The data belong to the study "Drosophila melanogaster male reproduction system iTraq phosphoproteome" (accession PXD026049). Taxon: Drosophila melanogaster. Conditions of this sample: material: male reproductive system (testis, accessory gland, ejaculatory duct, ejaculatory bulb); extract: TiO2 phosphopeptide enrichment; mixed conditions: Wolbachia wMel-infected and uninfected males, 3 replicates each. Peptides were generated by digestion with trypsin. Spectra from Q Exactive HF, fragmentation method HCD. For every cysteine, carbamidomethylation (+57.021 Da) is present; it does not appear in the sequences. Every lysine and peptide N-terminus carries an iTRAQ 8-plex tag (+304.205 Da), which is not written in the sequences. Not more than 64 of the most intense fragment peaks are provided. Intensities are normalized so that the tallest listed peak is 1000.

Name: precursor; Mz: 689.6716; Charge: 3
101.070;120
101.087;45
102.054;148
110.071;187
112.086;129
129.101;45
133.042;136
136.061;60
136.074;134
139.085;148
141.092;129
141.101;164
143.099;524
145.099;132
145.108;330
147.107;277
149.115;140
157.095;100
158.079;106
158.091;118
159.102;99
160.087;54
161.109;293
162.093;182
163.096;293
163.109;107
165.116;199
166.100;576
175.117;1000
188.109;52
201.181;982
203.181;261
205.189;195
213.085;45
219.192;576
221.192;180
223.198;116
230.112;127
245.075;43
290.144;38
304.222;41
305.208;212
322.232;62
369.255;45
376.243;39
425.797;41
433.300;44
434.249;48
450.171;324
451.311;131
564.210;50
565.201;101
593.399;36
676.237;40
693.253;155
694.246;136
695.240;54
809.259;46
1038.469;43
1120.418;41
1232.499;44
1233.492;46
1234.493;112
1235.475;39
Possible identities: {"KLS(+79.97)ELDENCDR": "99%"}
Modifications: phosphorylation on S3
Elemental formula: C68[13C]14H140N23[15N]2O32PS
Precursor error: -1.7 ppm
Intensity explained: 24%
Cleavages seen: 7 of 10
Species: Drosophila melanogaster
Observed mass: 2065.993 Da
Order taken from the database: S3-D6
Annotated peaks: imm(E) = 102.054, imm(R-NH3) = 112.086, imm(C(cam)) = 133.042, y1-NH3 = 158.091, y1 = 175.117, y2 = 290.144, tag ion = 305.208, b1++ = 369.255, b2++ = 425.797, y3 = 450.171, y4 = 564.210, y5 = 693.253, y10-H3PO4 = 1232.499, y10-H3PO4 13C = 1233.492